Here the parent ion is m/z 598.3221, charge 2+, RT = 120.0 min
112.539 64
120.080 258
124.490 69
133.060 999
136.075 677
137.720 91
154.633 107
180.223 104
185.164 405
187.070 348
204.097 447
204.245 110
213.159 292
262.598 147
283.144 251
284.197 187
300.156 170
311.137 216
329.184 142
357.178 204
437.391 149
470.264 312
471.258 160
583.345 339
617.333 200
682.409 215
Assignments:
133.06,y1 +N
204.10,y2 +A
213.16,b2 +LV
583.35,b6
682.41,b7 +V
187.07,y2-NH3
185.16,a2
283.14,internal FY-CO
284.20,internal VLA
300.16,internal LAD
311.14,internal FY
357.18,internal ADAV
120.08,Imm-F
136.08,Imm-Y
Likeliest peptide: LVLADAVFYAN
Confidence: high, 99%
Elemental formula: C57H86N12O16 | Calculated monoisotopic mass: 1194.6285 Da | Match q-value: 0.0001 | Residues whose order the peaks leave open: L1-V2, L3-A6, F8-Y9

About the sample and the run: The specimen is from Staphylococcus aureus. enzyme=trypsin. The peptides were measured on Orbitrap Fusion Lumos.